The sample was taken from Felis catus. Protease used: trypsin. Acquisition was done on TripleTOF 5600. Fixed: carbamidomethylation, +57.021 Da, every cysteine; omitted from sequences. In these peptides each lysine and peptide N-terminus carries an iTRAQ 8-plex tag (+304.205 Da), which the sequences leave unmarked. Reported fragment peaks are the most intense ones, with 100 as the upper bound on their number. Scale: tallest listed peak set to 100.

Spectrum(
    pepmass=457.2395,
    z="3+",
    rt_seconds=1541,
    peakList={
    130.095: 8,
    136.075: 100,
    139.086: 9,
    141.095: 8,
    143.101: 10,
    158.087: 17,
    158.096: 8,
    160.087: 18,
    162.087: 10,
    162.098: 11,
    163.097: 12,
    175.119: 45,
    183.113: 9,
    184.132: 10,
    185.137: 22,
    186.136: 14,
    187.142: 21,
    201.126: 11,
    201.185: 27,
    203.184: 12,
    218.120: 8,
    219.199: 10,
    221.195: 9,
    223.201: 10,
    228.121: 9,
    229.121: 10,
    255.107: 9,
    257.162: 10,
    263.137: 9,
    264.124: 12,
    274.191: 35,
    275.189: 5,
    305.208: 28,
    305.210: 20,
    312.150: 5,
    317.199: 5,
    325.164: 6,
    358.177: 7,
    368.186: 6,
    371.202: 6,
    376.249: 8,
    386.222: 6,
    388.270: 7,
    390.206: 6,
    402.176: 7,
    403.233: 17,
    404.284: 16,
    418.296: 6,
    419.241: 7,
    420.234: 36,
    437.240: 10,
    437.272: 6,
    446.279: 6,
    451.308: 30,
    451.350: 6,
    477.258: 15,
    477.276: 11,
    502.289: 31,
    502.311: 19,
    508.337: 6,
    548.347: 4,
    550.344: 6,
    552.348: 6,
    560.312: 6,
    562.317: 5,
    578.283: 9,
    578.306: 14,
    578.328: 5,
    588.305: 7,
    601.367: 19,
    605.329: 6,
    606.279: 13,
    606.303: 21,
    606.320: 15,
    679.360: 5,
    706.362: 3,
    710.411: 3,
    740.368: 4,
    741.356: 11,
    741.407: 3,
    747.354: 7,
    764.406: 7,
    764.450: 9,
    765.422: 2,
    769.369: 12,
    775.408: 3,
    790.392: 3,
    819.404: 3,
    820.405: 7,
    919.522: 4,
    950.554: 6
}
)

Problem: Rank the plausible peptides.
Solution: DGEYVVEVR, probability 0.99

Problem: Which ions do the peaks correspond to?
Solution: 136.08 (Imm-Y), 175.12 (y(1)), 257.16 (y(2)-17), 274.19 (y(2)), 305.21 (intact tag), 403.23 (y(3)), 420.23 (b(1)), 477.26 (b(2)), 502.29 (y(4)), 578.31 (a(3)), 601.37 (y(5)), 606.30 (b(3)), 769.37 (b(4))

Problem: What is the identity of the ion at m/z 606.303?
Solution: You are looking at b(3) at m/z 606.303, which corresponds to the first 3 residues (DGE), charge 1+.

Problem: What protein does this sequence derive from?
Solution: Contactin-1 (CNTN1, A0ABI7YJX7), residues 969 to 977.

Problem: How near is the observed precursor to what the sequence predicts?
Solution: That is an error of -16.4 ppm, since the calculated m/z is 457.2470.